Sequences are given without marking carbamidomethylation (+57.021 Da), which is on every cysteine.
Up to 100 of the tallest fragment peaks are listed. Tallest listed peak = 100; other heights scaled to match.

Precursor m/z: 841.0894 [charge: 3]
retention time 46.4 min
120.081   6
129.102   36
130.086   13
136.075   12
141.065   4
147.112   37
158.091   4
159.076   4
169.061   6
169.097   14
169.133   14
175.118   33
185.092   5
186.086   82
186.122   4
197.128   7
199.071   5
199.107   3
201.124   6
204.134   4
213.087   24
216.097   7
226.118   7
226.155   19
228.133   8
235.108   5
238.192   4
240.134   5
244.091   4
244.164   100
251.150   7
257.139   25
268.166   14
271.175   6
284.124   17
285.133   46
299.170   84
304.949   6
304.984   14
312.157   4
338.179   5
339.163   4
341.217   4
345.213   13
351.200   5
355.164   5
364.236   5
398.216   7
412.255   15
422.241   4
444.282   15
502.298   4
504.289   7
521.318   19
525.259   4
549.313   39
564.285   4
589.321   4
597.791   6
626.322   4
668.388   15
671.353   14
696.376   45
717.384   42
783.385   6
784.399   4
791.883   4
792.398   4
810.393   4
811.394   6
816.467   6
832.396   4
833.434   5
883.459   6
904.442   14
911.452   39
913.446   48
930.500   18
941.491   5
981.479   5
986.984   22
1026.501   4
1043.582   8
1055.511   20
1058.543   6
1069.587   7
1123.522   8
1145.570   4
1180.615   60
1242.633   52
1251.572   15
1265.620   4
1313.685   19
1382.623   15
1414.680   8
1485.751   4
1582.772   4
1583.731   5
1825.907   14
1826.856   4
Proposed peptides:
1. ANLLHFPSAQEEDKERPDVTPK (0.99)
Mods: none | Bond coverage: 12 of 21 | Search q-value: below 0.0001 | Observed mass: 2520.246 Da | Stretches of unproven order: A1-N2, P7-E11, E12-D13, E15-D18
What each peak is: 120.081 is immonium F, 129.102 is y1-H2O+, 130.086 is y1-NH3+, 141.065 is int SA-H2O, 147.112 is y1+, 158.091 is a2+, 159.076 is int SA, 169.061 is b2-NH3+, 185.092 is int PS, 186.086 is b2+, 199.107 is int TP, 201.124 is int VT, 213.087 is int PD, 226.155 is y2-H2O+, 228.133 is int NL, 244.164 is y2+, 251.150 is int LH, 257.139 is int HF-CO, 271.175 is a3+, 285.133 is int HF, 299.170 is b3+, 312.157 is int PDV, 341.217 is int NLL, 345.213 is y3+, 364.236 is int LLH, 398.216 is y7-NH3++, 412.255 is b4+, 444.282 is y4+, 521.318 is a5+, 549.313 is b5+, 668.388 is a6+, 696.376 is b6+, 904.442 is y16-H2O++, 913.446 is y16++, 941.491 is y8+, 986.984 is y17++, 1055.511 is y18++, 1069.587 is y9+, 1313.685 is y11+, 1825.907 is y16+

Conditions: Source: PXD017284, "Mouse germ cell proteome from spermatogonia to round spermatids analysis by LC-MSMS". Sample from Mus musculus. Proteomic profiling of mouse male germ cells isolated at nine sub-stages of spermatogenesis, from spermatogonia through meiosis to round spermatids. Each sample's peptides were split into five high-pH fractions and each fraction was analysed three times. Experimental condition: material: male germ cells; fraction: fraction 1. The proteins had been digested by trypsin. The mass spectrometer used was Q Exactive HF, with HCD as the fragmentation method.